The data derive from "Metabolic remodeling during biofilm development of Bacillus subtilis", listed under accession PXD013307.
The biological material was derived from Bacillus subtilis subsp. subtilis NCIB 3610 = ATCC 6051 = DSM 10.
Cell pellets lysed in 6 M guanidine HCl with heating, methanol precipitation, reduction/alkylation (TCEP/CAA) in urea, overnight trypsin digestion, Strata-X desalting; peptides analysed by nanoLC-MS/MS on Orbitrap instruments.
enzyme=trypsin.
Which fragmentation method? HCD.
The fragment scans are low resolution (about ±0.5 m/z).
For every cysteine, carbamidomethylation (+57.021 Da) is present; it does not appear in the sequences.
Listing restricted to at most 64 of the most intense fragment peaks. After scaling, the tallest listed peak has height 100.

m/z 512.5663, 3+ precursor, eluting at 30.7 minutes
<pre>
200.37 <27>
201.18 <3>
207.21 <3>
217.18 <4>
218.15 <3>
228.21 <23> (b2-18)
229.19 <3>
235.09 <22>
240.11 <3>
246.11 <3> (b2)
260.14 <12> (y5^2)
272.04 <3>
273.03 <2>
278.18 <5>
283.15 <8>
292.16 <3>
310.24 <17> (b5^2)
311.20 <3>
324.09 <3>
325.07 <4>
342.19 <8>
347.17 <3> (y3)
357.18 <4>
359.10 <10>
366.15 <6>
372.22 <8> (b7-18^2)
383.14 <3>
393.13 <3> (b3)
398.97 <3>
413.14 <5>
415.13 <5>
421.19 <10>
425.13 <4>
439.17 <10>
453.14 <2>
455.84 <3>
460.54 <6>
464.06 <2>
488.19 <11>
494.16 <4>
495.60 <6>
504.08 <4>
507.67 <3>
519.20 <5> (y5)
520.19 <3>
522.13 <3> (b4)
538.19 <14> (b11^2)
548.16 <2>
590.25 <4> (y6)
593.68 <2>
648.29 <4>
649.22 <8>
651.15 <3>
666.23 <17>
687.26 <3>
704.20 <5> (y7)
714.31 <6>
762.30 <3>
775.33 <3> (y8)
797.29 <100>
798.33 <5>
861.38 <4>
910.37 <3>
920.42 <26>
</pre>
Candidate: NMFEPAAANAGDAEK
Probability: 90%
Modified residues: none
Calculated mass: 1534.6722 Da
Bond coverage: 10 of 14
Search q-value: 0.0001
Species: Bacillus subtilis